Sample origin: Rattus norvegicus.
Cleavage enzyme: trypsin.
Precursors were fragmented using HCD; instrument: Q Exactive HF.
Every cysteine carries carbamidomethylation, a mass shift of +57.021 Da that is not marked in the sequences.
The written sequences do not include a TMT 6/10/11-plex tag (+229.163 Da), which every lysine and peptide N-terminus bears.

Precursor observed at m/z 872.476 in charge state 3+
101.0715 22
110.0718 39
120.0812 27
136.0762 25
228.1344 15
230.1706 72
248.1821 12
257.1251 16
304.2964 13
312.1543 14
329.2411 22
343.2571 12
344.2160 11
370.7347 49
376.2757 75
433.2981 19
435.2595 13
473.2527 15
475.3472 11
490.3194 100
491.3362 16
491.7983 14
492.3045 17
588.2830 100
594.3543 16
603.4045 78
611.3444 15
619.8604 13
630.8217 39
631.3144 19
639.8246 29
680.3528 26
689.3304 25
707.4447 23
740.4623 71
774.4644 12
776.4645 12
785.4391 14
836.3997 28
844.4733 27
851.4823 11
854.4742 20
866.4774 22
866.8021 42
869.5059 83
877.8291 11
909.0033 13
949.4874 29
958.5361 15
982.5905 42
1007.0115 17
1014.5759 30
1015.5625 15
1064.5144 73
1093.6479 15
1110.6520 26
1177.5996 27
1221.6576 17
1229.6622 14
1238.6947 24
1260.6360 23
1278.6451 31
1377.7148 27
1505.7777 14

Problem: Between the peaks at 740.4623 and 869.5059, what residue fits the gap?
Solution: They sit 129.0436 apart, and that matches glutamate (E) (residue mass 129.0426).

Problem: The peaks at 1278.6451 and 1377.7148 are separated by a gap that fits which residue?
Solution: The gap comes to 99.0697. The residue that fits is valine (V), residue mass 99.0684.

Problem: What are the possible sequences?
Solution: NEN(+0.98)TFLDLTVQQIEHLNK
Confidence in the match: 0.98

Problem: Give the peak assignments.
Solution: 101.0715 (Imm-Q), 110.0718 (Imm-H), 120.0812 (Imm-F), 228.1344 (VQ internal), 230.1706 (tag ion), 257.1251 (QQ internal), 344.2160 (b1), 370.7347 (y4++), 376.2757 (y1), 435.2595 (y5++), 473.2527 (b2), 490.3194 (y2), 491.7983 (y6++), 492.3045 (y6++ isotope), 588.2830 (b3), 603.4045 (y3), 611.3444 (y8-NH3++), 619.8604 (y8++), 689.3304 (b4), 740.4623 (y4), 776.4645 (y11++), 836.3997 (b5), 866.4774 (precursor-H2O+++), 866.8021 (precursor-NH3+++), 869.5059 (y5), 949.4874 (b6), 982.5905 (y6), 1007.0115 (b15++), 1014.5759 (y15++), 1064.5144 (b7), 1110.6520 (y7), 1177.5996 (b8), 1238.6947 (y8), 1260.6360 (b9-H2O), 1278.6451 (b9), 1377.7148 (b10), 1505.7777 (b11)